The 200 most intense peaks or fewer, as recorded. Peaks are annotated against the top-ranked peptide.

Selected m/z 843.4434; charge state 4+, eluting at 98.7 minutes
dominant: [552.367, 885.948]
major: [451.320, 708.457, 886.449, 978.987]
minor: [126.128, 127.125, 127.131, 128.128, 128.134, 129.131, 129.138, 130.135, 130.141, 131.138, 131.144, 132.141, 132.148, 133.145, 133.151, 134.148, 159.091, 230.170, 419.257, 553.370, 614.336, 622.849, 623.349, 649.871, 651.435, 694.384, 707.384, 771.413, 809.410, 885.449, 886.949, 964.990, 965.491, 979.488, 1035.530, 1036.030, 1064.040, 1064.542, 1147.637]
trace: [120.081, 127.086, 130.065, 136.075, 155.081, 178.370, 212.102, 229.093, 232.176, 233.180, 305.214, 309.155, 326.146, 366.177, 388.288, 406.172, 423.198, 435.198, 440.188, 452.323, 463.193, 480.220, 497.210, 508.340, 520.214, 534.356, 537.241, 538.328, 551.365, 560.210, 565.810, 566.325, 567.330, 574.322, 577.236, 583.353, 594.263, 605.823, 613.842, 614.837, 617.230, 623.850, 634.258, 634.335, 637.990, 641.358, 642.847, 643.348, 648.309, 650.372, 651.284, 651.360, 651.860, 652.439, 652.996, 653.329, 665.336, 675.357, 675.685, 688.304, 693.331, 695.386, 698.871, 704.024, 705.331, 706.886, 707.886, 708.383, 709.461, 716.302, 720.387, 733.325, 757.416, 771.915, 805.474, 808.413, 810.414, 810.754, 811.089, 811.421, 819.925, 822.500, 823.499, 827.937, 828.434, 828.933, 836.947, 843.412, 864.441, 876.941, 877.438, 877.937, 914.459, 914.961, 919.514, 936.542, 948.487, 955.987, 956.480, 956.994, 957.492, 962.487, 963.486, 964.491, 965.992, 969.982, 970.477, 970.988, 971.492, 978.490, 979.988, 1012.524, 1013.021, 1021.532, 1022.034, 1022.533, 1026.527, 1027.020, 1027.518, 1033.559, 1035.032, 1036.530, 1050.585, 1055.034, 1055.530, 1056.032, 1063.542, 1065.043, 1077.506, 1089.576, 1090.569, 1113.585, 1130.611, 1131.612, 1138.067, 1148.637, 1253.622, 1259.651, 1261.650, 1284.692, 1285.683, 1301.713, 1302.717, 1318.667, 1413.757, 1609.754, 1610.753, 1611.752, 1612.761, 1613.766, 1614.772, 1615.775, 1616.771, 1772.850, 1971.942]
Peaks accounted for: 451.320 (y1 +K[+304.2071]), 552.367 (y2 +T), 651.435 (y3 +V), 708.457 (y4 +G), 822.500 (y5 +N), 936.542 (y6 +N), 1050.585 (y7 +N), 1147.637 (y8 +P), 574.322 (y8²⁺), 622.849 (y9²⁺ +P), 1301.713 (y10 +G), 651.360 (y10²⁺), 419.257 (b1 +[+304.2071]-N), 566.325 (b2 +F), 694.384 (b3 +Q), 809.410 (b4 +N[+0.9840]), 649.871 (b6²⁺ +GK[+304.2071]), 1413.757 (b7 +D), 707.384 (b7²⁺), 771.413 (b8²⁺ +Q), 828.434 (b9²⁺ +N), 885.948 (b10²⁺ +D), 978.987 (b11²⁺ +W), 1035.530 (b12²⁺ +I), 1064.040 (b13²⁺ +G), 534.356 (y2-H2O), 805.474 (y5-NH3), 919.514 (y6-NH3), 1033.559 (y7-NH3), 1130.611 (y8-NH3), 565.810 (y8-NH3²⁺), 613.842 (y9-H2O²⁺), 614.336 (y9-NH3²⁺), 1284.692 (y10-NH3), 642.847 (y10-NH3²⁺), 641.358 (b6-NH3²⁺), 698.871 (b7-NH3²⁺), 819.925 (b9-NH3²⁺), 876.941 (b10-H2O²⁺), 877.438 (b10-NH3²⁺), 969.982 (b11-H2O²⁺), 970.477 (b11-NH3²⁺), 1026.527 (b12-H2O²⁺), 1055.034 (b13-H2O²⁺), 1055.530 (b13-NH3²⁺), 538.328 (a2), 127.086 (internal-GP-CO), 155.081 (internal-GP), 212.102 (internal-PN), 229.093 (internal-NN), 309.155 (internal-PPN), 326.146 (internal-PNN), 366.177 (internal-GPPN), 423.198 (internal-PPNN), 440.188 (internal-PNNN), 497.210 (internal-PNNNG), 537.241 (internal-PPNNN), 594.263 (internal-PPNNNG), 720.387 (internal-N[+0.9840]GK[+304.2071]D), 120.081 (imm F), 159.091 (imm W), 305.214 (intact tag), 126.128 (reporter), 127.125 (reporter), 127.131 (reporter), 128.128 (reporter), 128.134 (reporter), 129.131 (reporter), 129.138 (reporter), 130.135 (reporter), 130.141 (reporter), 131.138 (reporter), 131.144 (reporter), 132.141 (reporter), 132.148 (reporter), 133.145 (reporter), 133.151 (reporter), 134.148 (reporter), 452.323 (y1+i), 553.370 (y2+i), 567.330 (b2+i), 614.837 (y9-NH3²⁺+i), 623.349 (y9²⁺+i), 623.850 (y9²⁺+2i), 643.348 (y10-NH3²⁺+i), 650.372 (b6²⁺+i), 651.860 (y10²⁺+i), 652.439 (y3+i), 695.386 (b3+i), 707.886 (b7²⁺+i), 708.383 (b7²⁺+2i), 709.461 (y4+i), 771.915 (b8²⁺+i), 810.414 (b4+i), 811.421 (b4+2i), 823.499 (y5+i), 828.933 (b9²⁺+i), 877.937 (b10-NH3²⁺+i), 886.449 (b10²⁺+i), 886.949 (b10²⁺+2i), 979.488 (b11²⁺+i), 979.988 (b11²⁺+2i), 1027.020 (b12-H2O²⁺+i), 1027.518 (b12-H2O²⁺+2i), 1036.030 (b12²⁺+i), 1036.530 (b12²⁺+2i), 1056.032 (b13-NH3²⁺+i), 1064.542 (b13²⁺+i), 1065.043 (b13²⁺+2i), 1131.612 (y8-NH3+i), 1148.637 (y8+i), 1302.717 (y10+i)
Peptide: [+304.2071]-NFQN[+0.9840]GK[+304.2071]DQNDWIGPPNNNGVTK[+304.2071] - 99%
PTMs: a TMTpro tag on the N-terminus, deamidation on N4, a TMTpro tag on K6 and a TMTpro tag on K22; Formula: C129[13C]21H231N35[15N]6O46; Explained intensity: 80%; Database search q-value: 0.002

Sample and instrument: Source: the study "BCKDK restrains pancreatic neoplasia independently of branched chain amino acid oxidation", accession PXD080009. Sample species: Mus musculus. Sample conditions: material: pancreas tissue; extract: phosphopeptide enrichment (Fe-NTA). Digest: trypsin. MS/MS on Orbitrap Fusion Lumos, fragmentation by HCD.